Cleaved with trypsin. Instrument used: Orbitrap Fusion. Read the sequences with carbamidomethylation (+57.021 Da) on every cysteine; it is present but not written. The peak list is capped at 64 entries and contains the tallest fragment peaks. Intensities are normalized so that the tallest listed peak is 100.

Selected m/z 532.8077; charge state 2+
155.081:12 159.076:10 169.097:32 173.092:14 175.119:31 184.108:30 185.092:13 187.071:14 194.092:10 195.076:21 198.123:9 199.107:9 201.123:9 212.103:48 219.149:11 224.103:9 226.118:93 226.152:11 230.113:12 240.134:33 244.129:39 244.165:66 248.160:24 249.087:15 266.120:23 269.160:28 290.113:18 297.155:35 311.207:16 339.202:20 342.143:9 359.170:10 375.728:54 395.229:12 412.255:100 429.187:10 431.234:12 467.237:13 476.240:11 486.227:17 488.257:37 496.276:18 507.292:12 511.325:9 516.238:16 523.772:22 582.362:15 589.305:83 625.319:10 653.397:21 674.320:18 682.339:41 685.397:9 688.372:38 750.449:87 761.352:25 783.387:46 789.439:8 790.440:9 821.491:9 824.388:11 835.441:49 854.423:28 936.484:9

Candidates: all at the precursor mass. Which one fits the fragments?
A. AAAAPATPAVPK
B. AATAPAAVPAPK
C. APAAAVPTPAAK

(B)
How many b and y ions match? 2 for A, 9 for B and 2 for C.

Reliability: 0.99
Peak assignments: 226.118 (b3-H2O) | 240.134 (internal-APA) | 244.129 (b3) | 244.165 (y2) | 297.155 (b4-H2O) | 339.202 (internal-PAAV) | 375.728 (y8^2) | 395.229 (y4-NH3) | 412.255 (y4) | 507.292 (internal-PAAVPA) | 511.325 (y5) | 582.362 (y6) | 653.397 (y7) | 750.449 (y8) | 821.491 (y9)
Further peaks fit a co-eluting peptide: NPATGETFTK, charge 2, m/z 533.26; its peaks: 212.103 (b2) | 248.160 (y2) | 496.276 (y4) | 625.319 (y5) | 682.339 (y6) | 783.387 (y7) | 854.423 (y8)